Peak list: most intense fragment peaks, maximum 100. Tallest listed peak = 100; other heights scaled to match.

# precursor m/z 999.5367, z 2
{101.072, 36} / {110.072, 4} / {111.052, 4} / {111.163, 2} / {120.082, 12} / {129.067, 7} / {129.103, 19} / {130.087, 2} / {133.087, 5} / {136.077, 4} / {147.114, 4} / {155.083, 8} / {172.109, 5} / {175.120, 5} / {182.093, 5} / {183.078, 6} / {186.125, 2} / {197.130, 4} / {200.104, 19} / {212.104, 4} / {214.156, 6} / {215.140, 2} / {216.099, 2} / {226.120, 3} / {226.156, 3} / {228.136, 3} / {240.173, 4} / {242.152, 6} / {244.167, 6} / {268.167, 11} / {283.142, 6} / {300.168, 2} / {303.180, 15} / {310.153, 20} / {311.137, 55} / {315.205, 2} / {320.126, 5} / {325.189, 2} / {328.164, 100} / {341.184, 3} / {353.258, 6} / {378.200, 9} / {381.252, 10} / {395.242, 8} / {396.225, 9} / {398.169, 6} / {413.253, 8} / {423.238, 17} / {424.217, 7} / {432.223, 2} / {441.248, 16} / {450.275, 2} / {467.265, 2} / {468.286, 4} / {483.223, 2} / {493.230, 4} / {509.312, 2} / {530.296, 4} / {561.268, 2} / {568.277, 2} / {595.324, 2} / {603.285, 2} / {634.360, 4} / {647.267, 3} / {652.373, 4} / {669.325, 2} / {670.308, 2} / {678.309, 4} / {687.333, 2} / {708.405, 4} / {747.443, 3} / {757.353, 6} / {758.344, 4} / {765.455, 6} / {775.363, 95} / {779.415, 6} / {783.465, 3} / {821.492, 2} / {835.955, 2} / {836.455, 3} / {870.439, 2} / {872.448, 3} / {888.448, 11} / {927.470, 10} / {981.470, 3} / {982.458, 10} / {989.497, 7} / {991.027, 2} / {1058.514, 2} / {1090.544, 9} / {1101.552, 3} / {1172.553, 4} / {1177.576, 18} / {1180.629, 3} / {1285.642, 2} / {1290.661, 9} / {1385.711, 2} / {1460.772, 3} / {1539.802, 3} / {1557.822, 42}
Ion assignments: y1 = 147.11; y4 = 378.20; y5 = 493.23; y7 = 678.31; y8 = 775.36; y9 = 888.45; y10 = 989.50; y11 = 1090.54; y12 = 1177.58; y13 = 1290.66; y15 = 1460.77; y16 = 1557.82; y16^2 = 779.42; y17^2 = 835.96; b2 = 200.10; b3 = 328.16; b4 = 441.25; b6 = 595.32; b7 = 708.41; b8 = 821.49; y1-18 = 129.10; y1-17 = 130.09; y8-18 = 757.35; y9-18 = 870.44; y16-18 = 1539.80; b2-18 = 182.09; b2-17 = 183.08; b3-18 = 310.15; b3-17 = 311.14; b4-18 = 423.24; b4-17 = 424.22; a1 = 101.07; a2 = 172.11; a3 = 300.17; a4 = 413.25; p-17^2 = 991.03; internal PG = 155.08; internal TL-18 = 197.13; internal QI-28 = 214.16; internal TL = 215.14; internal QI = 242.15; internal IPG = 268.17; internal PGQ = 283.14; internal IPGL = 381.25; internal QIPG = 396.23; internal PGQD = 398.17; internal PGLLS = 468.29; y17^2 13C = 836.46
Call: QAQIPGLLSTTLPGQDSGSK
Conf.: 0.99
Formula: C85H144N24O31
Error: +8.0 ppm
Intensity explained: 75%
Backbone bonds with an ion: 15 of 19
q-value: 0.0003
Species: Homo sapiens

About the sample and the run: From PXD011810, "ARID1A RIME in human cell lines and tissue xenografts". Sample origin: Homo sapiens. Proteolysis was carried out with trypsin. Tandem mass spectra were obtained by HCD.